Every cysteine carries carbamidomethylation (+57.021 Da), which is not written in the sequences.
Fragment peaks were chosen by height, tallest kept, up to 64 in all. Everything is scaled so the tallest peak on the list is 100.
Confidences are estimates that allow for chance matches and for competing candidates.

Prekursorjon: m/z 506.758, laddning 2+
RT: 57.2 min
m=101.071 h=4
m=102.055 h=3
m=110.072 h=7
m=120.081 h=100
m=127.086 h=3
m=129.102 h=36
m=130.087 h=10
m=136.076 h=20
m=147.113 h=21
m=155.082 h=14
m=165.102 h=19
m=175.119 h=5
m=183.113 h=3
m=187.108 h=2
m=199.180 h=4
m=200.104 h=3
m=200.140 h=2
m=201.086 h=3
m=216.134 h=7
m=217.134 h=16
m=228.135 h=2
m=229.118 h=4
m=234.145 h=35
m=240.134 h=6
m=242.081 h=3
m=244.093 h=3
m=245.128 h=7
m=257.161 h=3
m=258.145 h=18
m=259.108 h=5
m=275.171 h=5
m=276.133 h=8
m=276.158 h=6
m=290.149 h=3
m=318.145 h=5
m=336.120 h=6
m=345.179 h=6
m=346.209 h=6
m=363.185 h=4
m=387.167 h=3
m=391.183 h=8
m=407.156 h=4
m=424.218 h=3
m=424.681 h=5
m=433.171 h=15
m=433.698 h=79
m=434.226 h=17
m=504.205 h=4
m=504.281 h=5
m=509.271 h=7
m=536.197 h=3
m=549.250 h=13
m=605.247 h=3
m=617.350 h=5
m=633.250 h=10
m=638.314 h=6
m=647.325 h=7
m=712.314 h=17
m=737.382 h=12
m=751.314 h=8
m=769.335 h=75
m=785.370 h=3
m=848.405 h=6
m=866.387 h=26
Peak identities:
mz,ion
147.113,y1+
275.171,y2+
346.209,y3+
509.271,y4+
638.314,y5+
737.382,y6+
276.133,b2+
129.102,y1-H2O+
130.087,y1-NH3+
257.161,y2-H2O+
258.145,y2-NH3+
424.218,y7-H2O++
259.108,b2-NH3+
101.071,Q immonium
102.055,E immonium
120.081,F immonium
136.076,Y immonium
Call: FQVEYAQK - high, 99%
Modified residues: none
Share of listed intensity explained: 35%
Bonds covered: 6 of 7
From protein: Proteasome subunit alpha type (DPMN_084568, A0A9D3YB09)
Stretches of unproven order: F1-Q2

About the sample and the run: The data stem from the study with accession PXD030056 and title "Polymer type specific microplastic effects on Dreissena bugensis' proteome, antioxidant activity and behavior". organism=Dreissena rostriformis bugensis. Protease: trypsin. Data acquired on Q Exactive HF-X.